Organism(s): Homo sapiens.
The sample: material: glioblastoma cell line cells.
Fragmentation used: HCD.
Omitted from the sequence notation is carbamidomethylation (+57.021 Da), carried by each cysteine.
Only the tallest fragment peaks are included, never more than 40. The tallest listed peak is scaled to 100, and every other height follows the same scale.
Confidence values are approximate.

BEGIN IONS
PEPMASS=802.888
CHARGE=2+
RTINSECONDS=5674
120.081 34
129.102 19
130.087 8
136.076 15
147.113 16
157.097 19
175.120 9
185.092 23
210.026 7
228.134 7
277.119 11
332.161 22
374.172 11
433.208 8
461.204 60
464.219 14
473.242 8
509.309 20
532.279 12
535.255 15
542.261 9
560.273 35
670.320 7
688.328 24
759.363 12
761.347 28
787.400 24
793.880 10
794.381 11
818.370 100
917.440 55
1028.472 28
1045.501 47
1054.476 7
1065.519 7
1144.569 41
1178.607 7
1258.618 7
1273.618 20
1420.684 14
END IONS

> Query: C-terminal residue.
Lysine [K].

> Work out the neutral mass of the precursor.
The m/z less the proton mass (1.00728), all multiplied by 2, is 1603.761 Da.

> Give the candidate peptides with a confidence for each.
SPFEVQVGPEAGMQ(deam)K
Probability correct: 0.99

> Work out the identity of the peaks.
y8 = 818.370, b4 = 461.204, y9 = 917.440, y10 = 1045.501, y11 = 1144.569, b5 = 560.273, Imm-F = 120.081, y10-NH3 = 1028.472, y7 = 761.347, b6 = 688.328, b7 = 787.400, b2 = 185.092, b3 = 332.161, y12 = 1273.618, y1-H2O = 129.102, a2 = 157.097, y1 = 147.113, y5 = 535.255, y13 = 1420.684, y4 = 464.219, a5 = 532.279, FE internal = 277.119, PFE internal = 374.172, prec-H2O^2+ M+1 = 794.381, prec-H2O^2+ = 793.880, b5-H2O = 542.261, a4 = 433.208, y1-NH3 = 130.087, PFEV internal = 473.242, VQ internal = 228.134, b6-H2O = 670.320